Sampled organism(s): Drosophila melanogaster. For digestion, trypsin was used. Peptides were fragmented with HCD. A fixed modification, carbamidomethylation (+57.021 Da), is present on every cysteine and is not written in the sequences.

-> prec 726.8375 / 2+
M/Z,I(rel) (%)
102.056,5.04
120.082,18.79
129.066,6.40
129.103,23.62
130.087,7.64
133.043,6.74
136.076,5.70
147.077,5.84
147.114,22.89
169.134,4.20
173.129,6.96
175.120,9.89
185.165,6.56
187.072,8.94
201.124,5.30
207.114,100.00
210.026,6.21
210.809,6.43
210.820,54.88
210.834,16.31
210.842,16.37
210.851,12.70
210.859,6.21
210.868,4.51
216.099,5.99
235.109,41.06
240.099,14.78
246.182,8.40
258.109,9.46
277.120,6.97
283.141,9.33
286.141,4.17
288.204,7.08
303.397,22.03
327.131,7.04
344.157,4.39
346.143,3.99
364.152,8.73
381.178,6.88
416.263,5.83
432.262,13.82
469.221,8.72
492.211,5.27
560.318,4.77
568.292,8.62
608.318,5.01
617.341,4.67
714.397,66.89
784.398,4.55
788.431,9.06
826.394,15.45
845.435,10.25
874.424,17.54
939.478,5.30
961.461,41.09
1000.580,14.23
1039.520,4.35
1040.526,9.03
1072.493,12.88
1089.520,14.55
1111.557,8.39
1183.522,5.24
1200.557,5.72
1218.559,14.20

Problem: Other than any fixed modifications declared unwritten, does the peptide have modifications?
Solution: Negative.

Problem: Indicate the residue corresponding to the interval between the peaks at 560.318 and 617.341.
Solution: The residue mass of glycine (G) is 57.021, which matches the gap of 57.023.

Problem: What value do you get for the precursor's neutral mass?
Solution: 1451.660 Da; that is (m/z − 1.00728) times 2.

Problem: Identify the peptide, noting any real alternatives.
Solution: SFEQSCPGQWVK (0.99)

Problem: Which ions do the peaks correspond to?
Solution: y1 = 147.114; y2 = 246.182; y3 = 432.262; y4 = 560.318; y5 = 617.341; y6 = 714.397; y7 = 874.424; y8 = 961.461; y9 = 1089.520; y10 = 1218.559; b2 = 235.109; b3 = 364.152; b4 = 492.211; y1-H2O = 129.103; y1-NH3 = 130.087; y9-NH3 = 1072.493; y10-H2O = 1200.557; b3-H2O = 346.143; a2 = 207.114; int QS = 216.099; int EQ-H2O = 240.099; int EQ = 258.109; int FE = 277.120; int PGQ = 283.141; int PGQW = 469.221; int PGQWV = 568.292; Imm-E = 102.056; Imm-F = 120.082; Imm-C(cam) = 133.043